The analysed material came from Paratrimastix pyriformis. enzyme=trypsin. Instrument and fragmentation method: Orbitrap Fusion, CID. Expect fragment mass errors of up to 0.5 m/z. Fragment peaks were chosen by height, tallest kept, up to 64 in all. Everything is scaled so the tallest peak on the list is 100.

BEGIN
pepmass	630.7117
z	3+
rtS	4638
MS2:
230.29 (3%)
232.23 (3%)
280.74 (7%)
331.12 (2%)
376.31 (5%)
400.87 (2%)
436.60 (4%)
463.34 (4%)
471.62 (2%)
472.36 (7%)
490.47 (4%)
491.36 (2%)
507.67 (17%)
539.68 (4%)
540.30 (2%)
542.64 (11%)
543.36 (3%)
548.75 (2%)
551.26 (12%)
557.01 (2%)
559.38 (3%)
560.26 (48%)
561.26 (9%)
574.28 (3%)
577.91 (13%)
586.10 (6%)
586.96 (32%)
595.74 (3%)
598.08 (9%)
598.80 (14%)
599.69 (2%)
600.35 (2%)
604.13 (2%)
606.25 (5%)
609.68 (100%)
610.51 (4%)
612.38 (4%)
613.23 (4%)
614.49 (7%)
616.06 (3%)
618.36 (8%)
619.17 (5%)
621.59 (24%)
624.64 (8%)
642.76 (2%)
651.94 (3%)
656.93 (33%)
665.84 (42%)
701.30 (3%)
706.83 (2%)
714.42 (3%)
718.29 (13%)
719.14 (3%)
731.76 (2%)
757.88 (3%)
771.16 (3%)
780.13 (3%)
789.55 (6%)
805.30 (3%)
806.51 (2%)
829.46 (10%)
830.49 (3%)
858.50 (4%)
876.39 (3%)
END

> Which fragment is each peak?
376.31: y1 +K(+229.16) | 463.34: y2 +S | 560.26: y3 +P | 718.29: y5 +SA | 789.55: y6 +A | 876.39: y7 +S | 507.67: b7^2 | 551.26: b8^2 +S | 586.96: b9^2 +A | 665.84: b11^2 +SA | 577.91: b9-H2O^2 | 621.59: b10-H2O^2 | 656.93: b11-H2O^2 | 618.36: a3 | 561.26: y3 iso1 | 719.14: y5 iso1

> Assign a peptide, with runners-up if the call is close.
1. (+229.16)-RYPLLAASASAPSK(+229.16) (secure, 99%)

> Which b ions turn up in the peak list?
b7, b8, b9 and b11.

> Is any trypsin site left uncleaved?
1, after R1.

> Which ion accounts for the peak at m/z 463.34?
For m/z 463.34, the assignment is y2: the last 2 residues (SK), charge 1+.